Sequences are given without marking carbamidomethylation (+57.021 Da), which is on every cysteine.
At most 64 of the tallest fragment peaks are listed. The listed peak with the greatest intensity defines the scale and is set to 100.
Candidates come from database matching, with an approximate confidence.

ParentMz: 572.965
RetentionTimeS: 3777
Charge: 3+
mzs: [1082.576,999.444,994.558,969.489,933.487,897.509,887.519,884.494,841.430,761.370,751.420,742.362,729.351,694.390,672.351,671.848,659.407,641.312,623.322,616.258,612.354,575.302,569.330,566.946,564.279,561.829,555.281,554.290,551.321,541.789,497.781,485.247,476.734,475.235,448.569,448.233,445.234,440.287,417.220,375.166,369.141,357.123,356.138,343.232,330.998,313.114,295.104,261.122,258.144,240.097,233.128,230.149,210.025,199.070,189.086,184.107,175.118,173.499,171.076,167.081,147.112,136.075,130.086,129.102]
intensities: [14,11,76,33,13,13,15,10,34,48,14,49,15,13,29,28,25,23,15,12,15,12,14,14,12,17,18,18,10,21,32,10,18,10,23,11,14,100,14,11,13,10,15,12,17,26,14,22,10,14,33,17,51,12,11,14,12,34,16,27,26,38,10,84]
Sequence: ESNYTKPGGTLEPPVK [high]
Molecular formula: C76H121N19O26
Intensity explained: 36%
Bonds covered: 8 of 15
Organism: Mus musculus
Measured neutral mass: 1715.873 Da
Order taken from the database: E1-Y4, G8-L11, P14-V15
What each peak is: y4 (440.287), y1-H2O (129.102), y10 (994.558), immonium Y (136.075), y10^2+ (497.781), y1 (147.112), b3-H2O (313.114), int. PGGTLE (555.281), y11^2+ (561.829), y12^2+ (612.354), y5 (569.330), y9 (897.509), b2-H2O (199.070), y3 (343.232), a2 (189.086), y1-NH3 (130.086), y5-H2O (551.321)
Probably co-isolated: QMNPYIQVTSHQNR, 3+, precursor 572.62. Ions: y1 (175.118), y3 (417.220), y5 (641.312), y6 (742.362), y7 (841.430), y8 (969.489), y9 (1082.576)

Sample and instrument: Biological source: Mus musculus. The peptides come from proteins digested with trypsin. Mass spectrometer Orbitrap Fusion Lumos, fragmentation HCD.